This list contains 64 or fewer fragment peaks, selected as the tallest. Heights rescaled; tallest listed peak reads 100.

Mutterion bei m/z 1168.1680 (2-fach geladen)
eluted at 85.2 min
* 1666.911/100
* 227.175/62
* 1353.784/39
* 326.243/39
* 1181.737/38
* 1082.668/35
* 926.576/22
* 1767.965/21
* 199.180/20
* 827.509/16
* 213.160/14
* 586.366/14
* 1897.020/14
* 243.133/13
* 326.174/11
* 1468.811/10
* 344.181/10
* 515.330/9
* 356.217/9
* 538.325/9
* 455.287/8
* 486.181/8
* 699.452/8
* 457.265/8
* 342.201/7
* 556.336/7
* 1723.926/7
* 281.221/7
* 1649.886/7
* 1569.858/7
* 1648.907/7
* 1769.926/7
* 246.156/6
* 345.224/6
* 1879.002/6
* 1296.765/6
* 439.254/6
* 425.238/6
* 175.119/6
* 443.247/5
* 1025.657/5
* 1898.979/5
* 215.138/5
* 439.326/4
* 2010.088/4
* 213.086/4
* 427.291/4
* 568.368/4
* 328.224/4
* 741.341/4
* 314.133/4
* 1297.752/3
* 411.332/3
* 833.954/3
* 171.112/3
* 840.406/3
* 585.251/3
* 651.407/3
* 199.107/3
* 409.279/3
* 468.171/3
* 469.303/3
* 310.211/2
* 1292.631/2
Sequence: LIVIETP[Oxidation]AEGDVGVVQIAGLVAR
Match probability: 40%
Precursor neutral mass: 2334.321 Da
Fragment matches: y_17 1666.911 | b_2 227.175 | y_14 1353.784 | b_3 326.243 | y_12 1181.737 | y_11 1082.668 | y_9 926.576 | y_18 1767.965 | a_2 199.180 | y_8 827.509 | int IV 213.160 | y_6 586.366 | int IE 243.133 | int IET 344.181 | y_5 515.330 | int IVIE 455.287 | int P[Oxidation]AEGD 486.181 | y_7 699.452 | int VIE 342.201 | y_17-NH3 1649.886 | y_17-H2O 1648.907 | y_2 246.156 | y_3 345.224 | y_19-H2O 1879.002 | y_13 1296.765 | y_1 175.119 | int VIET 443.247 | int IE-CO 215.138 | b_4 439.326 | y_20 2010.088 | b_5 568.368 | int P[Oxidation]AE 314.133 | a_4 411.332 | y_17++ 833.954 | int GL 171.112 | int P[Oxidation]AEGDV 585.251 | b_6-H2O 651.407

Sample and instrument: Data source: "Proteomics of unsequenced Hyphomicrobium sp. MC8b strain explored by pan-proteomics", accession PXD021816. Origin (species): Hyphomicrobium sp. MC8b. Experimental condition: strain: MC8b; material: cells; medium: mineral minimal medium; time: exponential phase; genome: PRJEB40967. The protein sample was treated with trypsin for digestion. The experiment used Q Exactive HF as its mass spectrometer.